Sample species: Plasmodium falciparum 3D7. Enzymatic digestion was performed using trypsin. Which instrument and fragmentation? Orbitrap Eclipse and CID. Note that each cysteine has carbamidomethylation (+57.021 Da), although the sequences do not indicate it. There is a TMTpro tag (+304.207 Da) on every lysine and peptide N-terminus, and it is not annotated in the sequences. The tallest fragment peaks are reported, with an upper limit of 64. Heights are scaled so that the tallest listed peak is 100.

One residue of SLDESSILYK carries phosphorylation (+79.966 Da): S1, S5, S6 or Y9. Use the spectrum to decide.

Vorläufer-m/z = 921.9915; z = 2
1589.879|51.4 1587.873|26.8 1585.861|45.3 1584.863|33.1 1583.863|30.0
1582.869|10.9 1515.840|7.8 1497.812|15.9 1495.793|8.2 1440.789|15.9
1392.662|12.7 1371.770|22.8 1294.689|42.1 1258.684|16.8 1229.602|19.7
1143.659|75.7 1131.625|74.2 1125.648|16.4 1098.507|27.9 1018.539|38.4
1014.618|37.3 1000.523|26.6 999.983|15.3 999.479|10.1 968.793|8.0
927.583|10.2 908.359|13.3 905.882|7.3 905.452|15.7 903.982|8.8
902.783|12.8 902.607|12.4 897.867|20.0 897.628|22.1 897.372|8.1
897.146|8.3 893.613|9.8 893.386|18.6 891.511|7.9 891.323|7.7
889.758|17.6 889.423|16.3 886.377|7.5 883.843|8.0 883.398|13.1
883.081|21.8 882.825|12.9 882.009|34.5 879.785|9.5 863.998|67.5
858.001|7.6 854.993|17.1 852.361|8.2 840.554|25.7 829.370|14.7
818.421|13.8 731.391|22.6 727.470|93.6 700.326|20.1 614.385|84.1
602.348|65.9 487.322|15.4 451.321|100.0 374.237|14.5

Localized to S1: S(ph)LDESSILYK. Compatible with y6 at 1014.618, y7 at 1143.659 and y9 at 1371.770: S1. Not compatible: S5. y6 at 1014.618, y7 at 1143.659 and y9 at 1371.770: consistent with S1, not with S6. The observation of y2 at 614.385, y3 at 727.470 and y7 at 1143.659 is consistent with S1 and inconsistent with Y9.

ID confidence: very high, 99%
Explained peaks:
451.321	y1
487.322	b2-H3PO4
602.348	b3-H3PO4
614.385	y2
700.326	b3
727.470	y3
731.391	b4-H3PO4
818.421	b5-H3PO4
829.370	b4
840.554	y4
905.452	b6-H3PO4
927.583	y5
1014.618	y6
1018.539	b7-H3PO4
1098.507	b7-H2O
1125.648	y7-H2O
1131.625	b8-H3PO4
1143.659	y7
1229.602	b8
1258.684	y8
1294.689	b9-H3PO4
1371.770	y9
1392.662	b9